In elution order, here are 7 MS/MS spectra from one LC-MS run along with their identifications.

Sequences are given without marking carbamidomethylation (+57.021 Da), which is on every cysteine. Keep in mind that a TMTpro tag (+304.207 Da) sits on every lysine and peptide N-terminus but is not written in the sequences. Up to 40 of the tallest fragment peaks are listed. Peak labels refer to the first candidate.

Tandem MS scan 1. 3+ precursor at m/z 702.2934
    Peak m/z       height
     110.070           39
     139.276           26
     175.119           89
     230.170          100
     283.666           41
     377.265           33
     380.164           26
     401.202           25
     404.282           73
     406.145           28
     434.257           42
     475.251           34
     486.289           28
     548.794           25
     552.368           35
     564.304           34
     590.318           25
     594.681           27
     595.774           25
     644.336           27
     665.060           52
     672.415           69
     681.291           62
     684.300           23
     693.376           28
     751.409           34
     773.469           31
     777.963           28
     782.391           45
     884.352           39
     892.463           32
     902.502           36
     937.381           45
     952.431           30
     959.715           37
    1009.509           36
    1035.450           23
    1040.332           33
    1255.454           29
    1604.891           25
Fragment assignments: 175.119 y1; 404.282 b1; 937.381 y8; 564.304 b2
Call: VCQCDSNGDCTDVDR, strong, 90%
Chemical formula: C73[13C]7H130N24[15N]2O34S3
Calculated mass: 2103.8580 Da
Precursor error: +0.2 ppm
Species: Homo sapiens

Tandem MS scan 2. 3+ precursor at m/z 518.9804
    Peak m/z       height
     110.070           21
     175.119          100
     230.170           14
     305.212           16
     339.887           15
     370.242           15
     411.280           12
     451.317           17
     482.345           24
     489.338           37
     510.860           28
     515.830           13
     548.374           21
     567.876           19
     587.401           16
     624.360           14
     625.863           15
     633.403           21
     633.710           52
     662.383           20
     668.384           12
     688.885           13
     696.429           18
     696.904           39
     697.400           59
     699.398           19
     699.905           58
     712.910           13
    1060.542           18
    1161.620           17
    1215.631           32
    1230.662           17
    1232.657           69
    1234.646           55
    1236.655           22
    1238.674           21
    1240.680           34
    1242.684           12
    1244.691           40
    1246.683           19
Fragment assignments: 175.119 y1; 510.860 b4 2+; 482.345 b3 2+; 633.403 b6 2+; 567.876 b5 2+; 305.212 whole tag
Call: KLIGNMDR, very strong, 98%
Chemical formula: C55[13C]14H121N15[15N]4O18S
Calculated mass: 1553.9209 Da
Precursor error: -1.0 ppm
Species: Homo sapiens

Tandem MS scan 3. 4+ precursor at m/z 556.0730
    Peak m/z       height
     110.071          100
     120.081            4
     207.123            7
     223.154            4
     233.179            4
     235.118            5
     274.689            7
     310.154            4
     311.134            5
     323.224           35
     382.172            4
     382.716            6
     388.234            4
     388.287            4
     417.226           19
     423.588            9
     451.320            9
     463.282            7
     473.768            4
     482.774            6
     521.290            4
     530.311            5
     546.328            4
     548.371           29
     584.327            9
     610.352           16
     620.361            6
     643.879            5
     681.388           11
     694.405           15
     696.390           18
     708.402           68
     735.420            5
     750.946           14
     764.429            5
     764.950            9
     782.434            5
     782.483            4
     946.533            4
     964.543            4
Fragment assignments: 110.071 imm H; 548.371 y2; 417.226 b4 2+; 696.390 b3; 451.320 y1; 207.123 internal PH-CO; 274.689 y2 2+; 235.118 internal PH; 530.311 b6 2+; 473.768 b5 2+; 946.533 b5; 546.328 y7 2+; 388.234 y8 3+; 782.483 y4
Call: YLDHLLAHTAPHPK, very strong, 99%
Chemical formula: C91[13C]14H163N23[15N]4O25
Calculated mass: 2220.2665 Da
Precursor error: -1.6 ppm
Species: Homo sapiens

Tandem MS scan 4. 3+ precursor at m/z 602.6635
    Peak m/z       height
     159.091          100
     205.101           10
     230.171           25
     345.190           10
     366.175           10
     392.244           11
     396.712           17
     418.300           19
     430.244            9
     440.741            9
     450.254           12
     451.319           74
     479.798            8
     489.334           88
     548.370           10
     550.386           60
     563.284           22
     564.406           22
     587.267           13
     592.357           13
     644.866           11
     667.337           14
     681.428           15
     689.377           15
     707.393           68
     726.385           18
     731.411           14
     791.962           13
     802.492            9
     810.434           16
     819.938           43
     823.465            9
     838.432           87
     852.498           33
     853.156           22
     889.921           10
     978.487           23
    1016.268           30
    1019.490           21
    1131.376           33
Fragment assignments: 159.091 imm W; 838.432 b5; 451.319 y1; 707.393 b4; 550.386 y2; 810.434 a5; 689.377 b4-H2O; 681.428 y3; 592.357 b3; 392.244 b1
Call: SISDMWTMVK, very strong, 99%
Chemical formula: C68[13C]14H134N14[15N]4O22S2
Calculated mass: 1804.9713 Da
Precursor error: -1.4 ppm
Species: Homo sapiens

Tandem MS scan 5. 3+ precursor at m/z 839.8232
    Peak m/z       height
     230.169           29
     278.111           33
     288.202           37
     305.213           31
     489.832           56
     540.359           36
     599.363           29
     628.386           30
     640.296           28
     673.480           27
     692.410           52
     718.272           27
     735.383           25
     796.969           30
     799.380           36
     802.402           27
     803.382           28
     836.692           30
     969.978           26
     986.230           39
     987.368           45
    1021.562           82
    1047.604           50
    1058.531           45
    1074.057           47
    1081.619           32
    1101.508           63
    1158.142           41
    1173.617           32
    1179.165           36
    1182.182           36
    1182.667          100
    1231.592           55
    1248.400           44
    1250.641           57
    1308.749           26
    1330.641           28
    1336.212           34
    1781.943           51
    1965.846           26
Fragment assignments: 1021.562 y9; 489.832 b3 2+; 692.410 b6 2+; 288.202 y2; 305.213 whole tag
Call: KLQEFELPYVSVTSLR, strong, 90%
Chemical formula: C104[13C]14H191N23[15N]4O32
Calculated mass: 2516.4500 Da
Precursor error: -0.9 ppm
Species: Homo sapiens

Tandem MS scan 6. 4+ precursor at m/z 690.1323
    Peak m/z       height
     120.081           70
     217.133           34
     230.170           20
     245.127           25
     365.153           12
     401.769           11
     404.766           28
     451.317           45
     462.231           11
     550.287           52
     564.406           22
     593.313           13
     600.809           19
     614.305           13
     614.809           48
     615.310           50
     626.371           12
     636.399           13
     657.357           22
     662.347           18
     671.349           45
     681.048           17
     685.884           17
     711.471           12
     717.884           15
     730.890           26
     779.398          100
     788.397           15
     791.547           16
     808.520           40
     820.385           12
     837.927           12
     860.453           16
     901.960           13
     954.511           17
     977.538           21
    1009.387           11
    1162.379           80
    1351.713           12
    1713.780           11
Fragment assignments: 779.398 b12-H2O 2+; 120.081 imm F; 550.287 b8 2+; 615.310 b9 2+ 13C; 614.809 b9 2+; 451.317 y1; 671.349 b10 2+; 808.520 y4; 217.133 internal PF-CO; 404.766 y4 2+; 245.127 internal PF; 564.406 y2; 662.347 b10-H2O 2+; 685.884 parent-NH3 4+; 788.397 b12 2+; 711.471 y3; 837.927 b13 2+; 626.371 y9-H2O 2+
Call: TVIGDHGDELFSVFGAPFLK, strong, 90%
Chemical formula: C117[13C]14H199N25[15N]4O35
Calculated mass: 2756.5034 Da
Precursor error: -1.2 ppm
Species: Homo sapiens

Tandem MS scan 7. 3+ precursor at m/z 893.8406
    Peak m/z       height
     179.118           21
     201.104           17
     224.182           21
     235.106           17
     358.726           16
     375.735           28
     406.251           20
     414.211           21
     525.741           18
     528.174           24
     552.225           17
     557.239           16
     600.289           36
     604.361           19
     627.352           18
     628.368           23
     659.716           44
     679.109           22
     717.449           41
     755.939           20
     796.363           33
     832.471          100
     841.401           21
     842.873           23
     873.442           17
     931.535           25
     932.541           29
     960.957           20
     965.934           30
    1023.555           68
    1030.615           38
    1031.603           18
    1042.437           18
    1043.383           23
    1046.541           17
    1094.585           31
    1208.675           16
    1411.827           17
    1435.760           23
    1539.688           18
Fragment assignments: 832.471 b5; 1023.555 y10; 717.449 b4; 1030.615 b7; 1094.585 y11; 932.541 b6 13C; 931.535 b6; 1435.760 y14; 604.361 b3; 627.352 y6
Call: ALDLDVVLTPMLAPALDLNAPGR, strong, 90%
Chemical formula: C114[13C]7H204N28[15N]2O35S
Calculated mass: 2678.5002 Da
Precursor error: -0.1 ppm
Species: Homo sapiens

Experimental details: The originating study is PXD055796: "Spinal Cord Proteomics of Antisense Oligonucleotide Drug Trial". Taxon: Homo sapiens. Recorded for this sample: run type: fraction series; material: spinal cord tissue; extract: high-pH reversed-phase peptide fraction; fraction: 23. The enzyme used for digestion was trypsin. The mass spectrometer used was Orbitrap Astral, with HCD as the fragmentation method.